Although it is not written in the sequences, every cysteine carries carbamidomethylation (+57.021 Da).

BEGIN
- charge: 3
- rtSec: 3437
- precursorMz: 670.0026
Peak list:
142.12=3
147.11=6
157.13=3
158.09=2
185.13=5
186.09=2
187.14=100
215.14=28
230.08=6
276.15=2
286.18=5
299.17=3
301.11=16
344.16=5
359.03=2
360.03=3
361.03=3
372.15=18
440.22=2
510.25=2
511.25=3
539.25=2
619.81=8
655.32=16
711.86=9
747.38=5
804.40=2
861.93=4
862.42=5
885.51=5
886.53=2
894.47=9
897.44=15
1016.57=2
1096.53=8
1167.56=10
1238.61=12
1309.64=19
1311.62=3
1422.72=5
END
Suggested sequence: TLADNAIAAASDLRDSFEK 0.99
Modified residues: none; Precursor error: -2.5 ppm; Matched intensity: 91%; Bond coverage: 13 of 18; Protein match: DUF2170 domain-containing protein (CCNA_02448, A0A0H3C934); Residues: 199-217; Taxon: Caulobacter vibrioides
Peak identities: {"147.11": "y1", "157.13": "internal-LA-CO", "158.09": "internal-NA-CO", "185.13": "internal-LA", "186.09": "internal-NA", "187.14": "a2", "215.14": "b2", "230.08": "internal-DN", "276.15": "y2", "286.18": "b3", "299.17": "internal-NAI", "301.11": "internal-ADN", "372.15": "internal-ADNA", "510.25": "y4", "619.81": "y11++", "655.32": "y12++", "711.86": "y13++", "747.38": "y14++", "804.40": "y15++", "861.93": "y16++", "862.42": "y16++ iso1", "894.47": "y7", "897.44": "y17++", "1096.53": "y9", "1167.56": "y10", "1238.61": "y11", "1309.64": "y12", "1422.72": "y13"}

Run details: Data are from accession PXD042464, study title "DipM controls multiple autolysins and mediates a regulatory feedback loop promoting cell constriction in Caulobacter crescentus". organism=Caulobacter vibrioides. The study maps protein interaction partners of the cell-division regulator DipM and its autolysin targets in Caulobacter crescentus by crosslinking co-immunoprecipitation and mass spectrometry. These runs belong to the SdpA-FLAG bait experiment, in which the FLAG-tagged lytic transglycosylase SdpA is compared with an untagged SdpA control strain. Experimental condition: strain: NA1000 derivative; material: cells; extract: anti-FLAG co-immunoprecipitation after formaldehyde crosslinking. Protease: trypsin. Acquisition: HCD on Q Exactive Plus.